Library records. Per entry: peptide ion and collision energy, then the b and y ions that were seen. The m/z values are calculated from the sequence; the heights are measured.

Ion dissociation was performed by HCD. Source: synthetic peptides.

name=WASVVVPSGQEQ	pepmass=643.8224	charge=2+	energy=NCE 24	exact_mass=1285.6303
mz        height    assignment
-----------------------------
147.076   1400      y1
276.119   200       y2
345.156   200       b3
444.224   400       b4
461.199   200       y4
543.293   1400      b5
548.231   100       y5
642.361   1500      b6
645.284   10000     y6
744.352   1400      y7
843.421   200       y8

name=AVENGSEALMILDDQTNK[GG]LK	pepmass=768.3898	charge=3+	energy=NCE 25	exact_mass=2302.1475
mz        height    assignment
-----------------------------
147.113   1500      y1
171.113   6001      b2
260.197   700       y2
300.155   1899      b3
480.759   600       y7++
502.335   500       y3
594.815   1100      y9++
616.378   700       y4
651.357   900       y10++
716.877   900       y11++
773.419   1400      y12++
808.937   1300      y13++
845.484   900       y6
871.416   700       b9
873.459   2100      y14++
916.975   1400      y15++
945.485   3999      y16++
960.511   2200      y7
1002.507  8198      y17++
1067.028  10000     y18++
1075.538  4900      y8
1079.028  800       b19++
1188.622  4199      y9
1301.706  1700      y10
1432.746  1200      y11

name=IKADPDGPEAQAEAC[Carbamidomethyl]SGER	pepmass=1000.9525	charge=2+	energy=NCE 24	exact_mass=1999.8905
mz        height    assignment
-----------------------------
175.119   1200      y1
242.186   800       b2
313.223   500       b3
428.250   10000     b4
448.215   700       y4
608.246   500       y5
640.330   7002      b6
679.283   1600      y6
681.291   500       y13++
697.352   900       b7
787.331   6602      y15++
808.325   600       y7
844.844   1600      y16++
879.362   900       y8
880.363   2200      y17++
923.447   900       b9
944.411   1600      y18++
994.484   900       b10
1007.421  600       y9
1078.458  1000      y10
1193.580  400       b12
1304.554  800       y12
1322.622  900       b13
1361.575  6802      y13
1553.690  400       b15
1573.655  8901      y15
1688.682  700       y16
1759.719  900       y17

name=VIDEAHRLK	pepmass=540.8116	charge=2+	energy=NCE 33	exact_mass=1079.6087
mz        height    assignment
-----------------------------
147.113   400       y1
213.160   1500      b2
260.197   300       y2
312.701   300       y5++
328.187   1000      b3
377.222   900       y6++
411.217   400       b7++
416.298   900       y3
434.735   2800      y7++
457.229   300       b4
467.759   200       b8++
491.277   3000      y8++
528.266   100       b5
553.357   1801      y4
624.394   2100      y5
665.325   200       b6
753.437   2300      y6
821.426   400       b7
868.464   10000     y7
934.510   200       b8
981.548   1000      y8

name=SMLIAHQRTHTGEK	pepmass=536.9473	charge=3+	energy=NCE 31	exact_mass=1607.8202
mz        height    assignment
-----------------------------
147.113   500       y1
219.080   3000      b2
332.164   1400      b3
333.177   400       y3
414.720   300       y7++
434.225   400       y4
445.248   100       b4
478.749   400       y8++
547.279   1600      y9++
571.283   200       y5
582.797   4800      y10++
639.339   5898      y11++
653.344   100       b6
672.331   100       y6
695.881   10000     y12++
731.865   500       b13++
761.401   500       y13++
828.432   200       y7
956.491   200       y8
1164.587  100       y10

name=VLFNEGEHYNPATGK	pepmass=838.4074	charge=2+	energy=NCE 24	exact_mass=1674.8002
mz        height    assignment
-----------------------------
147.113   600       y1
204.134   2200      y2
213.160   1700      b2
305.182   2300      y3
360.228   700       b3
376.219   500       y4
473.272   4199      y5
474.271   500       b4
587.315   1200      y6
603.314   800       b5
658.797   2500      y12++
686.320   500       b12++
732.331   10000     y13++
750.378   1801      y7
788.873   1700      y14++
789.378   1100      b7
887.437   2400      y8
926.437   1000      b8
1016.480  500       y9
1073.501  3101      y10
1089.500  1400      b9
1202.544  1000      y11
1203.543  4500      b10
1316.587  1400      y12
1371.633  2200      b12
1463.655  900       y13
1472.680  1100      b13
1529.702  600       b14

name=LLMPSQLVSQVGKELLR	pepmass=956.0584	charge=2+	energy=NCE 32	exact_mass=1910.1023
mz        height    assignment
-----------------------------
175.119   700       y1
227.175   3301      b2
358.216   300       b3
401.287   400       y3
530.330   400       y4
670.359   300       b6
685.412   600       y12++
715.446   1500      y6
728.928   600       y13++
777.454   10000     y14++
783.443   300       b7
814.515   1000      y7
842.974   3799      y15++
899.516   400       y16++
942.573   700       y8
1029.605  4099      y9
1128.674  3000      y10
1241.758  1700      y11
1369.816  500       y12
1456.848  800       y13
1553.901  3501      y14

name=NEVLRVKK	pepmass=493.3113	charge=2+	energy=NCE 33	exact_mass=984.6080
mz        height    assignment
-----------------------------
147.113   5298      y1
244.093   7202      b2
275.208   1000      y2
343.161   2500      b3
371.769   1100      y6++
374.276   400       y3
436.290   1801      y7++
530.377   1801      y4
612.346   1600      b5
643.461   7500      y5
711.415   1200      b6
742.530   10000     y6
839.510   6001      b7
871.572   1899      y7